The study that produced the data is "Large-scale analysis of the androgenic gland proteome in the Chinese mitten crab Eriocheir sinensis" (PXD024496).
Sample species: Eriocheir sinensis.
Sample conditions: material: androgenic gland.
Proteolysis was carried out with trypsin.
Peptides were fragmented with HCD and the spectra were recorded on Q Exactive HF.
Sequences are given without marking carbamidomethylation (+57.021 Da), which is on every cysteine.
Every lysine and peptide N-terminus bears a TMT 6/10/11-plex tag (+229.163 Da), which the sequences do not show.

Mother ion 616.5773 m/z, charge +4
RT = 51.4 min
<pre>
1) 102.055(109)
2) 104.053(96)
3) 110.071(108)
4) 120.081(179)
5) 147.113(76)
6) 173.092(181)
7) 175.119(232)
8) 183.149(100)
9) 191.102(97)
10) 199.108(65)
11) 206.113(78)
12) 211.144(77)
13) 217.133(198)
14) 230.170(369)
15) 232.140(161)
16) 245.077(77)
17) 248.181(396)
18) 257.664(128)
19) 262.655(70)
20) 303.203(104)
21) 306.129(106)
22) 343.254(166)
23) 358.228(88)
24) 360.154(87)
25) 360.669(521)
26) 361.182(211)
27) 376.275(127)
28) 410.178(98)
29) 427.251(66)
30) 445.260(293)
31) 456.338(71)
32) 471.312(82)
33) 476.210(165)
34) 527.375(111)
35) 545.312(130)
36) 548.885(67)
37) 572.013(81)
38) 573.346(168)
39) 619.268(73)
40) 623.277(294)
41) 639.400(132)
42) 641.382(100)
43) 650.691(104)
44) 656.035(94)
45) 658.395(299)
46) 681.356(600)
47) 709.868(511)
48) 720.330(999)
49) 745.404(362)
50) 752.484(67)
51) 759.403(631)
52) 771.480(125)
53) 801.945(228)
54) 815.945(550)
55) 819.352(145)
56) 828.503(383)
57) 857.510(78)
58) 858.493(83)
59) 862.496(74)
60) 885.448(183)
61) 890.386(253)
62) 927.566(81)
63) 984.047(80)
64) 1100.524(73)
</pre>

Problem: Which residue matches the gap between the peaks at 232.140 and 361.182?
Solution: The gap comes to 129.042. The residue that fits is glutamate (E), residue mass 129.043.

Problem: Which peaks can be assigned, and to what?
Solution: imm E at 102.055 | imm M at 104.053 | imm F at 120.081 | y1 at 175.119 | internal IP-CO at 183.149 | internal IP at 211.144 | intact tag at 230.170 | y2 at 232.140 | internal DE at 245.077 | b1 at 343.254 | internal PFD at 360.154 | y6++ at 360.669 | y3 at 361.182 | b2 at 456.338 | y4 at 476.210 | b3 at 527.375 | y5 at 623.277 | b10++ at 681.356 | b11++ at 709.868 | y6 at 720.330 | b12++ at 759.403 | b13++ at 815.945

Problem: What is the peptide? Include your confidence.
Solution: ILAMPYRDGN[Deamidated]GVLIPFDEGR
Estimated confidence: probable
Other possibilities: none close

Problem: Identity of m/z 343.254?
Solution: It is b1 at m/z 343.254: the first residue (I), charge 1+.

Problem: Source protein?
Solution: Cryptocyanin (A0A0A6ZD98), residues 506 to 525.

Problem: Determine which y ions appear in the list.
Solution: y1, y2, y3, y4, y5 and y6.

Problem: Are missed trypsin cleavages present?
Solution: No cut occurred after R7, so the count is 1.